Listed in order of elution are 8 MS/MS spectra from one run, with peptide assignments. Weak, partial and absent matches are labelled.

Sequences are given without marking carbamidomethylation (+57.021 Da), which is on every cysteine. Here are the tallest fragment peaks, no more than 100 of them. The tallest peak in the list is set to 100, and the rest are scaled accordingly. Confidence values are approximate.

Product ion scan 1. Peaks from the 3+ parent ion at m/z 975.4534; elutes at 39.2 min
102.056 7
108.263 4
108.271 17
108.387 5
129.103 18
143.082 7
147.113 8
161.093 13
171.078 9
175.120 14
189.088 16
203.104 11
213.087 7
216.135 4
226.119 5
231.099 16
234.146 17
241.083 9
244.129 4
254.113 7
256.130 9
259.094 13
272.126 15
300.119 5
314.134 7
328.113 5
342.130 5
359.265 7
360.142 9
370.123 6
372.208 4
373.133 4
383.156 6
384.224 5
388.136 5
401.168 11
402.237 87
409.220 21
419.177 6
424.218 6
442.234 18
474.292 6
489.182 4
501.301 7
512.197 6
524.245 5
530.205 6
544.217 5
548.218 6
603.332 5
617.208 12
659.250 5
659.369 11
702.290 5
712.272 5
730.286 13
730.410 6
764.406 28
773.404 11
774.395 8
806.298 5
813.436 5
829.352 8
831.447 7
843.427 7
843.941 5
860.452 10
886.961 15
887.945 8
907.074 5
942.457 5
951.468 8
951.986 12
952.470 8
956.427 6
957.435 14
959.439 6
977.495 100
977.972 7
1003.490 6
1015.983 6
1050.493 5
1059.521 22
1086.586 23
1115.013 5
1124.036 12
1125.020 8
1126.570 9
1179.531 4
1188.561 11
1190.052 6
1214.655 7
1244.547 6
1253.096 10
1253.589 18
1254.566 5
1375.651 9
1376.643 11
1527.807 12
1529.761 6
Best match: TSTEEEESEESGTPTDKPSATAGTVPASK isolated at M+1
Certainty: 0.99
Next best: n/a
Calculated monoisotopic mass: 2922.3102 Da; Matched intensity: 57%; Source protein: Phospholipase (PLD1, A0A1D8PF62); Precursor neutral mass: 2923.338 Da (M+1 peak); Residues whose order the peaks leave open: T1-S2, T3-E4, G12-T13, P14-D16, P18-A20, G23-T24, P26-A27
Ion assignments: immonium E (102.056), y1-H2O (129.103), y1 (147.113), a2 (161.093), b2-H2O (171.078), b2 (189.088), int. TE-CO (203.104), int. TE-H2O (213.087), y2-H2O (216.135), int. TE (231.099), y2 (234.146), int. EE-H2O (241.083), int. DK (244.129), int. GTP (256.130), int. EE (259.094), b3-H2O (272.126), int. PTD (314.134), int. TEE-H2O (342.130), int. TEE (360.142), int. EEE-H2O (370.123), y4-H2O (384.224), int. EEE (388.136), b4-H2O (401.168), y4 (402.237), b4 (419.177), int. PTDK (442.234), int. TEEE (489.182), y5 (501.301), b5-H2O (530.205), b5 (548.218), b6-H2O (659.250), y7 (659.369), y8 (730.410), y16^2 (764.406), b7 (806.298), y9-H2O (813.436), y9 (831.447), y18^2 (843.427), y19^2 (886.961), y20-H2O^2 (942.457), y20^2 (951.468), y21^2 (1015.983), y22-H2O^2 (1050.493), y22^2 (1059.521), y12 (1086.586), y23-H2O^2 (1115.013), y23^2 (1124.036), y24-H2O^2 (1179.531), y24^2 (1188.561), y13 (1214.655), y25-NH3^2 (1244.547), y25^2 (1253.096), y25^2 13C (1253.589), y16 (1527.807)

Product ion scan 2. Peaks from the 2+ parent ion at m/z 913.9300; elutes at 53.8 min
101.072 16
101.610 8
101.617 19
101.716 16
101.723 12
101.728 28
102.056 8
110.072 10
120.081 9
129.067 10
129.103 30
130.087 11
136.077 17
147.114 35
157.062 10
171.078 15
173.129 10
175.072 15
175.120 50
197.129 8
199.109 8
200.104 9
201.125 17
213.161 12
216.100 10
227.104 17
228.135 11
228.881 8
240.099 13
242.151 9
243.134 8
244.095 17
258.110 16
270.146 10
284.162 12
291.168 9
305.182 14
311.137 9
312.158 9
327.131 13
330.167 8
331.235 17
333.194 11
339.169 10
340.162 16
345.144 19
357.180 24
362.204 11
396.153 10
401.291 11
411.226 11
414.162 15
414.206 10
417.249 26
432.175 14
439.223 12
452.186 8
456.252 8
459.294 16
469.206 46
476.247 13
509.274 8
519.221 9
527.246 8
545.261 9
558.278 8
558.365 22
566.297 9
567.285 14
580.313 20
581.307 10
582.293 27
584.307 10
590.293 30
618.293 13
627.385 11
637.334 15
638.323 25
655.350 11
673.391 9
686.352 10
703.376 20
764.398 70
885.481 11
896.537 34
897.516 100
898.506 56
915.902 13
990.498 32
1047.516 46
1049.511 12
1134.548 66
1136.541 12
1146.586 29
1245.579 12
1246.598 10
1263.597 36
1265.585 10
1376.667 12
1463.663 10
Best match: SSSTSLESGPEPSYGNVK isolated at M+1
Certainty: 0.99
Next best: n/a
Calculated monoisotopic mass: 1824.8378 Da; Matched intensity: 31%; Source protein: AB hydrolase-1 domain-containing protein (CAALFM_C111610CA, A0A1D8PFA3); Precursor neutral mass: 1825.845 Da (M+1 peak); Residues whose order the peaks leave open: S3-S5, P10-E11, P12-S13, G15-V17
Ion assignments: immonium E (102.056), y1-H2O (129.103), y1-NH3 (130.087), immonium Y (136.077), y1 (147.114), b2-H2O (157.062), b2 (175.072), b3-H2O (244.095), int. SLE-H2O (312.158), int. SLE (330.167), b4-H2O (345.144), y4 (417.249), b5-H2O (432.175), int. PSYGN (519.221), b6-H2O (545.261), y5 (580.313), int. PSYGNV (618.293), y7 (764.398), y9 (990.498), y10 (1047.516), y11 (1134.548), y12-H2O (1245.579), y12 (1263.597), y13 (1376.667)

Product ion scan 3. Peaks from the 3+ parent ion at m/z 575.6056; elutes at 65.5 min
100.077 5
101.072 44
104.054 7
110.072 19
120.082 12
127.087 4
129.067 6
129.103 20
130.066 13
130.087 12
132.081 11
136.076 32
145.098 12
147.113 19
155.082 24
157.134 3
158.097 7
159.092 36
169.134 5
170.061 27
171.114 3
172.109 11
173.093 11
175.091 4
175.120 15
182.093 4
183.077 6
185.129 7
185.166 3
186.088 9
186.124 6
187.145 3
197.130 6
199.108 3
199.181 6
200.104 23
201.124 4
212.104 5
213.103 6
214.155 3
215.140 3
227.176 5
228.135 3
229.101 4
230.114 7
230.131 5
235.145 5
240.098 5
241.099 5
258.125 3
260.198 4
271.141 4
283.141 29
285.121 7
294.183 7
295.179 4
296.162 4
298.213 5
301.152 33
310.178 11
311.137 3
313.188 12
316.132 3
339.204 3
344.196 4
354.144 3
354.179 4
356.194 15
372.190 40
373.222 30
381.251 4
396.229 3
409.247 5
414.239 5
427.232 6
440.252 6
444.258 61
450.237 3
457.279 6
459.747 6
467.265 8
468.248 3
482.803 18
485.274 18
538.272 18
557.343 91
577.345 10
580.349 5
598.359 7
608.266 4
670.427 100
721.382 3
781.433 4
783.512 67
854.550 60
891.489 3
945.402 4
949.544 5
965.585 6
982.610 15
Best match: no peptide assigned
Precursor neutral mass: 1723.795 Da

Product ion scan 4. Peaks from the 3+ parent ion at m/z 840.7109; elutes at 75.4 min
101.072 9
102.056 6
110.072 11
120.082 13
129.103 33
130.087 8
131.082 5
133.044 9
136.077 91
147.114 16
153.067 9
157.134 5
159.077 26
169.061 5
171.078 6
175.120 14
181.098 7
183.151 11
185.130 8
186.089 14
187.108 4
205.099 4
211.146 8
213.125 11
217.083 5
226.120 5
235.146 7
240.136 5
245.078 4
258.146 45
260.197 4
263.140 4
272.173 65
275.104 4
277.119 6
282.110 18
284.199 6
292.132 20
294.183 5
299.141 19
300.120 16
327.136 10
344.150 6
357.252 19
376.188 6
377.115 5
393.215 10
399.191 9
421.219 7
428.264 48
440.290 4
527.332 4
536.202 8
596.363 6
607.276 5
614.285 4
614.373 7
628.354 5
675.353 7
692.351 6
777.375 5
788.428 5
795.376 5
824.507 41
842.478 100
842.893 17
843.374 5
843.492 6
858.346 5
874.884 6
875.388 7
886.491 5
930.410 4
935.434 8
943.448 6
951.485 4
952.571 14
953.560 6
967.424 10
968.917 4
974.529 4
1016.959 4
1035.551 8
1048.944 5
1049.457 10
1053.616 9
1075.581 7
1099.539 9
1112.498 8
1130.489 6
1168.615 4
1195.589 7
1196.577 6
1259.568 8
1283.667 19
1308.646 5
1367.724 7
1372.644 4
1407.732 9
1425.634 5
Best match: TGVYYGQCSELCGVNHGM(+15.99)MPIK isolated at M+3
Certainty: 0.55
Next best: TGVYYGQCSELCGVNHGMM(+15.99)PIK isolated at M+3 (0.45)
Source protein: Cytochrome c oxidase subunit 2 (COX2, Q9B8D8); Precursor neutral mass: 2519.111 Da (M+3 peak)
Ion assignments under the best match: immonium Q (101.072), immonium E (102.056), immonium H (110.072), y1-H2O (129.103), y1-NH3 (130.087), a2 (131.082), immonium C(cam) (133.044), immonium Y (136.077), y1 (147.114), b2 (159.077), b3-H2O (240.136), b3 (258.146), y2 (260.197), y3 (357.252), int. CSE (377.115), y6-CH4SO (628.354), y6 (692.351), y15^2 (874.884), y15^2 13C (875.388), y16-NH3^2 (930.410), y8 (943.448), y17^2 (967.424), y18-CH4SO^2 (1016.959), y18^2 (1048.944), y10 (1099.539), y19^2 (1130.489), y11 (1259.568), y12 (1372.644)

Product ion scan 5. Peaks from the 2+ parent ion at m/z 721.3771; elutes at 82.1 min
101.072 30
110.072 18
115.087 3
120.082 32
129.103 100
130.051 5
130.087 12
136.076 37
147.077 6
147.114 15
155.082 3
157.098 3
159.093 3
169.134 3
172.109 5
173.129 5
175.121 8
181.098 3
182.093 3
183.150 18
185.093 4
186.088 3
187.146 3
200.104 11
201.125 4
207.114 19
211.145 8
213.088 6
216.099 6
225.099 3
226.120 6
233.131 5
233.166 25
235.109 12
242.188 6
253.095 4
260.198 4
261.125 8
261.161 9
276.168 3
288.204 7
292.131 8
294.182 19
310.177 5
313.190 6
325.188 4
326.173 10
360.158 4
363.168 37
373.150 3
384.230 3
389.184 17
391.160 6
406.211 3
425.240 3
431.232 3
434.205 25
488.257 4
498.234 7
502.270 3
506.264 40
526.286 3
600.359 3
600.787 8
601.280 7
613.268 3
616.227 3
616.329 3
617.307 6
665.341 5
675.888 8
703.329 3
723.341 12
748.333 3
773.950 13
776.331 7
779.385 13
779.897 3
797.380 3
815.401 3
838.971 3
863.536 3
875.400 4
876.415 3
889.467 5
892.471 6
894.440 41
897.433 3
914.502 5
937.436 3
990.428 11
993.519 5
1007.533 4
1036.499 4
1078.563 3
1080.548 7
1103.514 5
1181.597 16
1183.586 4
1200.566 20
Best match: FITSTINFQNTR
Certainty: 0.90
Next best: n/a
Calculated monoisotopic mass: 1440.7361 Da; Matched intensity: 17%; Source protein: fumarate hydratase (FUM12, A0A1D8PKV4); Precursor neutral mass: 1440.740 Da; Residues whose order the peaks leave open: F1-I2, F8-N10
Ion assignments: immonium Q (101.072), immonium F (120.082), y1 (175.121), a2 (233.166), b2 (261.161), y2 (276.168), b4-H2O (431.232), y8-H2O^2 (488.257), y5 (665.341), y6 (779.385), y7 (892.471), y8 (993.519), y9 (1080.548), y10 (1181.597)

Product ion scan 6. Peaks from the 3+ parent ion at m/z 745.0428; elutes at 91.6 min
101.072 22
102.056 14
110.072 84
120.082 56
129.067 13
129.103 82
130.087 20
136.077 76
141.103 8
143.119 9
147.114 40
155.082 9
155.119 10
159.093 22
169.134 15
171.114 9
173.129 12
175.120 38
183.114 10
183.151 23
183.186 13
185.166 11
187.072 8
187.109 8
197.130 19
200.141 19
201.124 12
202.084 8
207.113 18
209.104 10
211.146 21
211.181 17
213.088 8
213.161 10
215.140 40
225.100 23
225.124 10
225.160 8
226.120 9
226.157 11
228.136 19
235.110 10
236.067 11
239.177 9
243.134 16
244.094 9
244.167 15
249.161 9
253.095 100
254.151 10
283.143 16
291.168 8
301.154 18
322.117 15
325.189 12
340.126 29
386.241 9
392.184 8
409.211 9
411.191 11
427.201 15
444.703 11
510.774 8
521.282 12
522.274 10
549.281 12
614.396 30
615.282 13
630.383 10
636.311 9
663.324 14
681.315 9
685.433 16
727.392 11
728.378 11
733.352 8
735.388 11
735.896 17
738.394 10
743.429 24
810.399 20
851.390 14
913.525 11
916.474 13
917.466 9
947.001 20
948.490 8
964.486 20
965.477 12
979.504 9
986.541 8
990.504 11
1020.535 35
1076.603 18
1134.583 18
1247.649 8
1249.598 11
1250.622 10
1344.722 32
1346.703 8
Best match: DHSPISNHPLNPLFCGSLAR isolated at M+1
Certainty: 0.90
Next best: n/a
Calculated monoisotopic mass: 2231.0906 Da; Matched intensity: 31%; Source protein: Mitochondrial thiamine pyrophosphate carrier 1 (MTM1, A0A1D8PDJ9); Precursor neutral mass: 2232.107 Da (M+1 peak); Residues whose order the peaks leave open: D1-H2, P4-H8, P12-L13, C15-A19
Ion assignments: immonium H (110.072), immonium F (120.082), y1 (175.120), a2 (225.100), b2 (253.095), b3-H2O (322.117), int. PLN (325.189), b3 (340.126), b8^2 (444.703), y9^2 (510.774), int. PISNH (549.281), y6 (663.324), y7 (810.399), y17^2 (947.001), y18^2 (990.504), y9 (1020.535), y10 (1134.583), y11 (1247.649), y12 (1344.722)

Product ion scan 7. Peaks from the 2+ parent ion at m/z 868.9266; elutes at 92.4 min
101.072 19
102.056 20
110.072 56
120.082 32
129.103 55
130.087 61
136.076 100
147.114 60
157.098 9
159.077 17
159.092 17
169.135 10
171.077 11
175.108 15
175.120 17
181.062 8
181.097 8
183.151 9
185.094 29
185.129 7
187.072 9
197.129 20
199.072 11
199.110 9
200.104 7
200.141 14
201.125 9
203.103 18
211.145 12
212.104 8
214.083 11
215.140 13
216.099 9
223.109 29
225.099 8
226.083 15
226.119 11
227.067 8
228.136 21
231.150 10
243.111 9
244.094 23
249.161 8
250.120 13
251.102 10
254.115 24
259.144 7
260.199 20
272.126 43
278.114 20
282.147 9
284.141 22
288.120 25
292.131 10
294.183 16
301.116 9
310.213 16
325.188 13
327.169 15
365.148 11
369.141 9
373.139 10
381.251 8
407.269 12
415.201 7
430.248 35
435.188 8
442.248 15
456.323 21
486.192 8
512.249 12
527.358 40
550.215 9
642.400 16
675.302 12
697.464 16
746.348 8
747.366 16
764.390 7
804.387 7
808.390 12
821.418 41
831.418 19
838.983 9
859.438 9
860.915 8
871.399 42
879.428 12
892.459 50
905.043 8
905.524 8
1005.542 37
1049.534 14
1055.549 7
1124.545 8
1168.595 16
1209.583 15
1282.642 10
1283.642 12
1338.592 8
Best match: TTSYNYLAGNQDFIK isolated at M+2
Certainty: 0.98
Next best: n/a
Calculated monoisotopic mass: 1733.8261 Da; Matched intensity: 40%; Source protein: Altered inheritance of mitochondria protein 24, mitochondrial (AIM24, Q59L25); Precursor neutral mass: 1735.839 Da (M+2 peak); Residues whose order the peaks leave open: S3-Y4, N10-D12
Ion assignments: immonium Q (101.072), immonium F (120.082), y1-H2O (129.103), y1-NH3 (130.087), immonium Y (136.076), y1 (147.114), a2 (175.108), b2-H2O (185.094), b2 (203.103), int. AGN (243.111), y2 (260.199), b3-H2O (272.126), int. SYN (365.148), y3 (407.269), b4-H2O (435.188), b5-NH3 (550.215), y6-NH3 (747.366), y6 (764.390), y7-NH3 (804.387), y14-H2O^2 (808.390), y7 (821.418), y8 (892.459), y9 (1005.542), y10 (1168.595), y11 (1282.642), y11 13C (1283.642)

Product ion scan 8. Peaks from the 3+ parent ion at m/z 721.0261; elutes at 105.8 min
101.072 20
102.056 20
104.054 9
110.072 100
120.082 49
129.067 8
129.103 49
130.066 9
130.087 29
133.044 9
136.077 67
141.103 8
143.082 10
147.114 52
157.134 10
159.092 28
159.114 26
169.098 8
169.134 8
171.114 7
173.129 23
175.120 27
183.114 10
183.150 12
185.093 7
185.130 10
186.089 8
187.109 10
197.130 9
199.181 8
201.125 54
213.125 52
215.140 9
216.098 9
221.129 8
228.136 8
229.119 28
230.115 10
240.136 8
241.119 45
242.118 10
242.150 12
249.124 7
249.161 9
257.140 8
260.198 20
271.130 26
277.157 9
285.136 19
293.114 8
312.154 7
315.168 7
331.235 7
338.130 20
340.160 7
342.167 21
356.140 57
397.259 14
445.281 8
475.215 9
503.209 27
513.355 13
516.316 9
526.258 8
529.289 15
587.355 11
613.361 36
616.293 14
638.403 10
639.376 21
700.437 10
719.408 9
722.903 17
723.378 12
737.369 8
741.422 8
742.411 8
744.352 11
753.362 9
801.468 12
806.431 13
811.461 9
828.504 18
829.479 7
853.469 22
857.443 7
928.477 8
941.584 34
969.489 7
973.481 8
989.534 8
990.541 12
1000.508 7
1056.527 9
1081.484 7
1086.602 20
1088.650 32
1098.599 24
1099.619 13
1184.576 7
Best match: SVNSLATSLACSYTTEQSLK isolated at M+1
Certainty: 0.65
Next best: none of these (0.35)
Precursor neutral mass: 2160.056 Da (M+1 peak)
Ion assignments: immonium Q (101.072), immonium E (102.056), y1-H2O (129.103), y1-NH3 (130.087), immonium C(cam) (133.044), immonium Y (136.077), y1 (147.114), a2 (159.114), b2-H2O (169.098), b2 (187.109), y2 (260.198), y13^2 (744.352), y7 (806.431), y8 (969.489), y9 (1056.527)

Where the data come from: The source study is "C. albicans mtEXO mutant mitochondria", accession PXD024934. The biological material was derived from Candida albicans. Sample details: material: isolated mitochondria; extract: FASP trypsin digest. Proteolysis: trypsin. Tandem mass spectra were obtained on LTQ Orbitrap Elite by means of HCD fragmentation.